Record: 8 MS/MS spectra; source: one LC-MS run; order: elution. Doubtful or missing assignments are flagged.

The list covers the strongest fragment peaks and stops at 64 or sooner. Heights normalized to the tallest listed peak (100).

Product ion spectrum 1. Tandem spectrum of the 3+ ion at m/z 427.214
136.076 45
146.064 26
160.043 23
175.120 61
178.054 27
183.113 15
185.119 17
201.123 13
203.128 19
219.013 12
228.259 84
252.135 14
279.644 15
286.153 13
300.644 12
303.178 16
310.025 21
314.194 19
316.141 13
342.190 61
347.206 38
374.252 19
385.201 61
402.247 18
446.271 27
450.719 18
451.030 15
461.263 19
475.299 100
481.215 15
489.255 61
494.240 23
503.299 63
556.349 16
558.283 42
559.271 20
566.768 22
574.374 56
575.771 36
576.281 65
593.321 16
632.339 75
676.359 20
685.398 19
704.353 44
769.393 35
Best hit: KYSMHETVQR as its M+1 isotope (confidence 99%)
PTMs: none; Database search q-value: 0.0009; Observed mass: 1278.620 Da (M+1 peak); Order not fixed by the main ion series: none
Fragment assignments:
- Imm-Y, 136.076
- y1+, 175.120
- y2-NH3+, 286.153
- y2+, 303.178
- y6++, 385.201
- y3+, 402.247
- y7++, 450.719
- y8++, 494.240
- y4+, 503.299
- y9-H2O++, 566.768
- y9++, 575.771
- y5+, 632.339
- y6+, 769.393

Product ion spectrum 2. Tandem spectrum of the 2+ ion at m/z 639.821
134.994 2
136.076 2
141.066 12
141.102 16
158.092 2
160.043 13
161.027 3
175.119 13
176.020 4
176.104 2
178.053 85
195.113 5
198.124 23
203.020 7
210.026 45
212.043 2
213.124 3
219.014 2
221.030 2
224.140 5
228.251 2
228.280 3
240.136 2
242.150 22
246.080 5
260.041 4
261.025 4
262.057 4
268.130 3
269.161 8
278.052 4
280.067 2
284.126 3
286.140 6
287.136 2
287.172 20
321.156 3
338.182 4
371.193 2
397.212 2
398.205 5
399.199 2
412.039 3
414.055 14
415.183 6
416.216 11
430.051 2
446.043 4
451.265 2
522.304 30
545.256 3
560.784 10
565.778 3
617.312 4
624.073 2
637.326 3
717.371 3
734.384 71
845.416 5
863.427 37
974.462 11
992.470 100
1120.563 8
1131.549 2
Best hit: [Carbamidomethyl]-TKEEPDAIYR (confidence 85%)
PTMs: carbamidomethylation on the N-terminus; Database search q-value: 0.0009; Observed mass: 1277.627 Da; Order not fixed by the main ion series: none
Fragment assignments:
- Imm-Y, 136.076
- y1-NH3+, 158.092
- y1+, 175.119
- b2-H2O+, 269.161
- internal-PDA, 284.126
- b2+, 287.172
- y2-NH3+, 321.156
- y2+, 338.182
- b3-H2O+, 398.205
- b3+, 416.216
- y3+, 451.265
- y4+, 522.304
- b4+, 545.256
- y9++, 560.784
- y5+, 637.326
- y6+, 734.384
- y7-H2O+, 845.416
- y7+, 863.427
- y8-H2O+, 974.462
- y8+, 992.470
- y9+, 1120.563

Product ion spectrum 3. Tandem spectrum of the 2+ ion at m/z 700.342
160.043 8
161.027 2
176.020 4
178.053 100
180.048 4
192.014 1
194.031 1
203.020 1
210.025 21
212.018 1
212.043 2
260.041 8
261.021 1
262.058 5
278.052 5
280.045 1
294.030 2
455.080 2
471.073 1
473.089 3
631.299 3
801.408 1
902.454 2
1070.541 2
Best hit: SAGNPATAVPQC[Carbamidomethyl]AR (confidence 85%)
PTMs: carbamidomethylation on C12; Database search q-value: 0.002; Observed mass: 1398.669 Da; Order not fixed by the main ion series: S1-N4, P5-A6, A8-V9, P10-R14
Fragment assignments:
- y5+, 631.299
- y7+, 801.408
- y8+, 902.454
- y10+, 1070.541

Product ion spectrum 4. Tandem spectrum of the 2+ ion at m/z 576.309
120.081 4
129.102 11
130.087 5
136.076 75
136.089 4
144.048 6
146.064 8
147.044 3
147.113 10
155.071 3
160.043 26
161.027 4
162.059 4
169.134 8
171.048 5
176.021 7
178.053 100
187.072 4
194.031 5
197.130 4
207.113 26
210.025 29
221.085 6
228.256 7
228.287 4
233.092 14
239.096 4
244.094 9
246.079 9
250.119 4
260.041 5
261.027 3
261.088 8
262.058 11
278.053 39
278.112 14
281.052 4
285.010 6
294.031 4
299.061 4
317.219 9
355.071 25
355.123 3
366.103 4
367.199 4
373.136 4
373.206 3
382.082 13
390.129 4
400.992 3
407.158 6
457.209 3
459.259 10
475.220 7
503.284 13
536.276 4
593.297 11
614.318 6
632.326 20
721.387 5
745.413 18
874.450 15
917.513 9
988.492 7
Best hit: SFPVKPE[Carbamidomethyl]YK (confidence 30%)
Observed mass: 1150.603 Da
Fragment assignments:
- Imm-F, 120.081
- y1-H2O+, 129.102
- y1-NH3+, 130.087
- Imm-Y, 136.076
- y1+, 147.113
- a2+, 207.113
- y7++, 459.259
- y4+, 593.297
- y5+, 721.387
- y7+, 917.513

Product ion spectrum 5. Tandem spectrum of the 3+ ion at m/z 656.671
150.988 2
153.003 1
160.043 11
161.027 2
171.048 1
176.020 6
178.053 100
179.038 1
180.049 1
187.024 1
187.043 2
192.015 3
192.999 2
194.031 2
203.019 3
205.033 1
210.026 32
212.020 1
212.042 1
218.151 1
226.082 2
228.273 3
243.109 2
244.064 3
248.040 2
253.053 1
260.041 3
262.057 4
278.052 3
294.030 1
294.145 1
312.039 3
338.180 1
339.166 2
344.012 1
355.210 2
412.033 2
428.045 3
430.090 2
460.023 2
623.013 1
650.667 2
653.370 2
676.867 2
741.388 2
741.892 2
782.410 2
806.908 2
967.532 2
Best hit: QNLMEGTNIK[Carbamidomethyl]EAQVHAK (confidence 35%) or QNLMEGTNIKE[Carbamidomethyl]AQVHAK (confidence 5%)
Observed mass: 1966.991 Da
Fragment assignments (best match):
- y2+, 218.151
- b2-NH3+, 226.082
- b2+, 243.109
- b3-H2O+, 338.180
- b3-NH3+, 339.166
- y3+, 355.210
- parent-H2O+++, 650.667
- y6+, 653.370
- y12++, 676.867
- y13++, 741.388
- y13++ isotope, 741.892
- y7+, 782.410
- y14++, 806.908
- y8+, 967.532

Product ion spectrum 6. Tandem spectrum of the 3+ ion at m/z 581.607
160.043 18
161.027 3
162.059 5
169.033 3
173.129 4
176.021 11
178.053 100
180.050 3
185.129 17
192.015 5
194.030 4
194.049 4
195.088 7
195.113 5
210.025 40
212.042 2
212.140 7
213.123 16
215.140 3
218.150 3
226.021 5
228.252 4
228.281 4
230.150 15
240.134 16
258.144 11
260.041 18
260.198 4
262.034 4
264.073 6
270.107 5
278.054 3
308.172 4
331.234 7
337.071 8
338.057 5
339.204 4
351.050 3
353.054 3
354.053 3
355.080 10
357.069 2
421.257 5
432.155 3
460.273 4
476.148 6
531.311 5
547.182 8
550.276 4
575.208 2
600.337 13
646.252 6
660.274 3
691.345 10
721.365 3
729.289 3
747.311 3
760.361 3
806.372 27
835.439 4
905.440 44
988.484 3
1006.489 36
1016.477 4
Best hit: GHIIADGGC[Carbamidomethyl]TC[Carbamidomethyl]PGDLAK as its M+1 isotope (confidence 90%)
PTMs: carbamidomethylation on C9 and carbamidomethylation on C11; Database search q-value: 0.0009; Observed mass: 1741.799 Da (M+1 peak); Order not fixed by the main ion series: G1-H2, A5-G8, C9-T10, P12-D14, A16-K17
Fragment assignments:
- b2+, 195.088
- y2+, 218.150
- b3+, 308.172
- y3+, 331.234
- b4+, 421.257
- y6+, 600.337
- b8+, 721.365
- y7+, 760.361

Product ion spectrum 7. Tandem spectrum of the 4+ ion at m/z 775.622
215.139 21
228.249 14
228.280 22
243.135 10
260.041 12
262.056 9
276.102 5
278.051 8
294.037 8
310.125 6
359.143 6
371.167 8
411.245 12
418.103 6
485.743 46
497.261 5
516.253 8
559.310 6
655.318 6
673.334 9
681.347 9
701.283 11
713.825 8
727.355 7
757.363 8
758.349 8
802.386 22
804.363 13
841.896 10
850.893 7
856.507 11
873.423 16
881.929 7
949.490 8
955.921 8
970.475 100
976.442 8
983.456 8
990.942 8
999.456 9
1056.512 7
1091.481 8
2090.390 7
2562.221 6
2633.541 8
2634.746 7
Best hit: QM[Oxidation]TQNVQERPSEQQLDSLPAFEDHVR as its M+1 isotope (confidence 90%)
PTMs: oxidation on M2; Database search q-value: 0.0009; Observed mass: 3098.459 Da (M+1 peak); Order not fixed by the main ion series: Q1-M2, T3-Q14, L15-L18, E22-D23, H24-R26
Fragment assignments:
- b2+, 276.102
- b3-H2O+, 359.143
- y3+, 411.245
- y8++, 485.743
- y5+, 655.318
- b12-H2O++, 713.825
- y6+, 802.386
- b14++, 850.893
- y7+, 873.423
- y8+, 970.475
- b17-H2O++, 999.456

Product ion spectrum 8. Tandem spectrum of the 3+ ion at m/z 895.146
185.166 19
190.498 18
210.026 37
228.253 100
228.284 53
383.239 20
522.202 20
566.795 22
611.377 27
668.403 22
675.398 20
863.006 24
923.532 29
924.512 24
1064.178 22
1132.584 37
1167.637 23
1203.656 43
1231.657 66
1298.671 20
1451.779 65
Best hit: IRDLIGPM[Oxidation]YGVPATSTAFTSIISQK as its M+1 isotope (confidence 90%)
PTMs: oxidation on M8; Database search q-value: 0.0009; Observed mass: 2682.416 Da (M+1 peak); Order not fixed by the main ion series: I1-I5, M8-G10, P12-A17, F18-T19, S20-K25
Fragment assignments:
- b7++, 383.239
- b10++, 566.795
- b5+, 611.377
- b6+, 668.403
- y6+, 675.398
- y8+, 923.532
- b10+, 1132.584
- a11+, 1203.656
- b11+, 1231.657
- y14+, 1451.779

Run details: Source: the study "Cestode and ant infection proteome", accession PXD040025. The sample was obtained from Temnothorax nylanderi. Enzymatic digestion was performed using trypsin. Acquired on Q Exactive HF with HCD.